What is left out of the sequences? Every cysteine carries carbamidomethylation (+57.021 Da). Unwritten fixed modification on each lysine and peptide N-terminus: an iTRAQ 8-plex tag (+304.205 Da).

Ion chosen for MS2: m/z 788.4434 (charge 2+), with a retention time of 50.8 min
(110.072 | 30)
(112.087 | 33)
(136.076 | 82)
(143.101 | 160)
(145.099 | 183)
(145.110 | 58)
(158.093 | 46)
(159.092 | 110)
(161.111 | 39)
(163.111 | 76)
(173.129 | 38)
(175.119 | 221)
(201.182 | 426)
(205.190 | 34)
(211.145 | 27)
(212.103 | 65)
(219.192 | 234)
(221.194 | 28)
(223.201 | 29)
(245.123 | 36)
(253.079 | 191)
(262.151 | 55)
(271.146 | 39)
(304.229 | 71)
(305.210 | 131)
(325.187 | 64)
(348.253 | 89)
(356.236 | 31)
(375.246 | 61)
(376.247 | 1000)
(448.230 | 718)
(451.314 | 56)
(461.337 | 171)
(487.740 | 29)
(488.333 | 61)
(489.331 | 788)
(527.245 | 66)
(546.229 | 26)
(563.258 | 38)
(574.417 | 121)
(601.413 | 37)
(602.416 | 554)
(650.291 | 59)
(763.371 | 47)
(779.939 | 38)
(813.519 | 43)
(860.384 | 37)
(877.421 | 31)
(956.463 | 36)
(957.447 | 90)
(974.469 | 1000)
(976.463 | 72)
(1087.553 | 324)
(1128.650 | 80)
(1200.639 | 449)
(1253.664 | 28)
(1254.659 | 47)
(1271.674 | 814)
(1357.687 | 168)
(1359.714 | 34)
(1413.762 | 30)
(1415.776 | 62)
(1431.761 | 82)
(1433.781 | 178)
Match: ALLPNISDWSR
Reliability: 99%
Modifications: only the fixed ones
Formula: C64[13C]7H114N19[15N]O20
Monoisotopic mass: 1574.8723 Da
Cleavages seen: 10 of 10
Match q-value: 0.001
Protein: Triosephosphate isomerase (TIM, K0E682)
Measured neutral mass: 1574.872 Da
Order taken from the database: none
Ions assigned: 175.12 y1, 262.15 y2, 448.23 y3, 563.26 y4, 650.29 y5, 763.37 y6, 877.42 y7, 974.47 y8, 487.74 y8++, 1087.55 y9, 1200.64 y10, 376.25 b1, 489.33 b2, 602.42 b3, 813.52 b5, 1128.65 b8, 158.09 y1-NH3, 245.12 y2-NH3, 546.23 y4-NH3, 860.38 y7-NH3, 956.46 y8-H2O, 957.45 y8-NH3, 348.25 a1, 461.34 a2, 574.42 a3, 779.94 precursor-NH3++, 211.15 LP internal, 212.10 PN internal, 325.19 LPN internal, 527.25 PNISD internal, 112.09 R-NH3 immonium, 159.09 W immonium

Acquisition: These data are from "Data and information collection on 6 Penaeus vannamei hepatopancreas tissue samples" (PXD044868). Organism of origin: Penaeus vannamei. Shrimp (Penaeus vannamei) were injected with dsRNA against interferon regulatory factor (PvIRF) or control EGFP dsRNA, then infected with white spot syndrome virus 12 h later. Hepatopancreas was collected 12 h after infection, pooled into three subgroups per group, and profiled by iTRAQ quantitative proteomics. Sample conditions: material: hepatopancreas; treatment: white spot syndrome virus infection; time: 12 h post infection. Peptides were generated by digestion with trypsin. Recorded on Q Exactive HF.